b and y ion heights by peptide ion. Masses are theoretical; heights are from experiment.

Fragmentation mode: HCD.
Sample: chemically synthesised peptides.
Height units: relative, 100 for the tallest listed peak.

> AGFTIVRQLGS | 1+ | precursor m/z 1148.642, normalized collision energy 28
377.182 20 = b4+, 404.214 7 = y4+, 490.266 26 = b5+, 560.315 16 = y5+, 589.334 24 = b6+, 659.383 12 = y6+, 745.436 100 = b7+, 772.468 14 = y7+, 873.494 28 = b8+, 986.578 18 = b9+
1020.584 10 = y9+, 1043.600 51 = b10+, 1077.605 6 = y10+

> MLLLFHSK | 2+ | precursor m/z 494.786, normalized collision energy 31
147.113 17 = y1+, 234.145 18 = y2+, 245.132 65 = b2+, 358.216 13 = b3+, 371.204 31 = y3+, 372.724 9 = y6++, 429.266 5 = y7++, 518.272 41 = y4+, 631.356 63 = y5+, 744.440 100 = y6+
857.524 31 = y7+

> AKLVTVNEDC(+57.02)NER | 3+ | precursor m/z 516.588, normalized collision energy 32
175.119 22 = y1+, 200.139 29 = b2+, 257.173 5 = b5++, 289.621 9 = y4++, 304.162 19 = y2+, 313.223 13 = b3+, 347.135 5 = y5++, 412.292 31 = b4+, 418.204 42 = y3+, 468.677 2 = y7++
513.340 35 = b5+, 578.235 100 = y4+, 612.408 20 = b6+, 693.262 100 = y5+, 726.451 12 = b7+, 822.305 45 = y6+, 855.493 2 = b8+, 936.348 52 = y7+, 970.520 2 = b9+, 1035.416 5 = y8+
1136.464 2 = y9+

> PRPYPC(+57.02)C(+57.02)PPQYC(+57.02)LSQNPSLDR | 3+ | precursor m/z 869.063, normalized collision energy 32
175.119 47 = y1+, 254.161 44 = b2+, 466.199 21 = b7++, 514.277 40 = b4+, 514.726 25 = b8++, 587.315 69 = y5+, 627.281 35 = b10++, 701.358 39 = y6+, 708.813 12 = b11++, 771.361 24 = b6+
789.372 17 = y13++, 829.416 34 = y7+, 837.899 62 = y14++, 845.370 17 = b13++, 916.448 100 = y8+, 931.391 40 = b7+, 1029.532 51 = y9+, 1189.563 47 = y10+, 1254.564 19 = y20++, 1352.626 40 = y11+
1577.738 19 = y13+

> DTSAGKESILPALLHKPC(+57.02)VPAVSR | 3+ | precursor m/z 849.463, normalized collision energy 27
175.119 2 = y1+, 217.082 3 = b2+, 262.151 1 = y2+, 304.114 2 = b3+, 375.151 2 = b4+, 432.173 6 = b5+, 443.234 2 = y8++, 507.282 9 = y9++, 529.309 5 = y5+, 550.285 1 = b11++
560.267 5 = b6+, 575.811 13 = y10++, 585.804 4 = b12++, 632.353 4 = y11++, 642.346 2 = b13++, 688.895 1 = y12++, 689.310 9 = b7+, 698.888 2 = b14++, 724.414 2 = y13++, 767.417 13 = b15++
772.940 20 = y14++, 776.342 2 = b8+, 788.408 1 = y7+, 829.482 12 = y15++, 831.465 79 = b16++, 879.991 2 = b17++, 885.461 100 = y8+, 886.024 6 = y16++, 889.426 4 = b9+, 929.540 17 = y17++
994.062 27 = y18++, 1002.510 10 = b10+, 1009.541 2 = b19++, 1013.556 16 = y9+, 1058.109 4 = y19++, 1086.620 11 = y20++, 1122.138 2 = y21++, 1150.615 9 = y10+, 1165.654 1 = y22++, 1170.600 3 = b12+
1263.699 2 = y11+, 1283.684 3 = b13+, 1396.768 9 = b14+, 1533.827 1 = b15+, 1544.873 1 = y14+

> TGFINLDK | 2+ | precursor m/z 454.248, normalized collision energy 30
147.113 22 = y1+, 159.076 52 = b2+, 262.140 27 = y2+, 306.145 31 = b3+, 375.213 37 = y6++, 375.224 37 = y3+, 489.267 76 = y4+, 533.272 2 = b5+, 602.351 100 = y5+, 749.419 72 = y6+
806.441 75 = y7+

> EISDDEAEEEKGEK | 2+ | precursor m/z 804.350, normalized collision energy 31
147.113 15 = y1+, 243.134 23 = b2+, 333.177 28 = y3+, 461.272 14 = y4+, 582.257 12 = y10++, 590.314 17 = y5+, 639.770 8 = y11++, 683.286 100 = y12++, 689.262 8 = b6+, 719.357 23 = y6+
739.828 15 = y13++, 848.400 36 = y7+, 919.437 43 = y8+, 1048.479 24 = y9+, 1163.506 20 = y10+, 1278.533 22 = y11+, 1365.565 73 = y12+

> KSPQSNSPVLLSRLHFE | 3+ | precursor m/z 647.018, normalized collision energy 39
148.060 39 = y1+, 157.097 20 = b3++, 216.134 19 = b2+, 295.129 61 = y2+, 365.180 16 = b7++, 432.188 33 = y3+, 441.246 7 = b4+, 451.248 7 = y7++, 605.851 14 = y10++, 642.321 11 = b6+
649.367 7 = y11++, 697.891 16 = b13++, 701.373 21 = y5+, 706.388 9 = y12++, 729.353 49 = b7+, 749.904 16 = y13++, 754.433 14 = b14++, 788.405 91 = y6+, 822.963 10 = b15++, 862.460 7 = y15++
901.489 100 = y7+, 905.976 5 = y16++, 925.474 19 = b9+, 1014.573 90 = y8+, 1113.641 21 = y9+, 1210.694 51 = y10+, 1297.726 11 = y11+

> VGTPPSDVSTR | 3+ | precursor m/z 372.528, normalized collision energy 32
157.097 27 = b2+, 175.119 100 = y1+, 258.145 18 = b3+, 276.167 14 = y2+, 355.198 26 = b4+, 363.199 76 = y3+, 381.193 16 = y7++, 429.719 23 = y8++, 462.267 69 = y4+, 577.294 48 = y5+
664.326 32 = y6+, 761.379 25 = y7+

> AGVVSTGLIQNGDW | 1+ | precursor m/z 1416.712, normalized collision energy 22
205.097 1 = y1+, 327.203 2 = b4+, 414.235 2 = b5+, 491.188 6 = y4+, 515.282 3 = b6+, 572.304 6 = b7+, 619.247 41 = y5+, 685.388 53 = b8+, 732.331 39 = y6+, 798.472 100 = b9+
845.415 10 = y7+, 902.437 35 = y8+, 926.531 50 = b10+, 1003.484 27 = y9+, 1040.573 38 = b11+, 1090.516 49 = y10+, 1097.595 16 = b12+, 1189.585 14 = y11+, 1212.622 51 = b13+, 1288.653 3 = y12+
1345.675 1 = y13+